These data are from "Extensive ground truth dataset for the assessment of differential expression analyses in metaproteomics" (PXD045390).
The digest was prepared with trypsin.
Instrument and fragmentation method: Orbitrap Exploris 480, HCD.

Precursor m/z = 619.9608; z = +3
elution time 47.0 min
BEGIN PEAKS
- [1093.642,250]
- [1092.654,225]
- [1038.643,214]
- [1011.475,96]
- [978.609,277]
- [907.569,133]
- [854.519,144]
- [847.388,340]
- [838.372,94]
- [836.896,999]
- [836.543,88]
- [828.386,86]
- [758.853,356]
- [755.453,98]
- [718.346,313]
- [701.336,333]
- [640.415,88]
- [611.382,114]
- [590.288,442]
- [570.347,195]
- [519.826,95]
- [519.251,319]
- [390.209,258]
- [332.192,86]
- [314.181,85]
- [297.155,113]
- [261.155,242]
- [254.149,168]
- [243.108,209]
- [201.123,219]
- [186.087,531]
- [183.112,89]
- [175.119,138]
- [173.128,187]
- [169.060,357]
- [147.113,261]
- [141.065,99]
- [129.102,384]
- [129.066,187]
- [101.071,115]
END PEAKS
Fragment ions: y1 +R (175.119), y4 +GSA (390.209), y5 +E (519.251), y6 +A (590.288), y7 +Q (718.346), y8 +E (847.388), y13^2 (701.336), y14^2 +D (758.853), y16^2 +GV (836.896), b2 +GQ (186.087), b3 +G (243.108), b10 (1011.475), y16-NH3^2 (828.386), b2-NH3 (169.060), Imm-Q (101.071)
Match: GQGVDSRDPVEQAEGSAR (almost certain, 99%)
Formula: C73H120N26O31 | Explained intensity: 54% | Bonds covered: 10 of 17 | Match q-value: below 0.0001 | Measured neutral mass: 1856.861 Da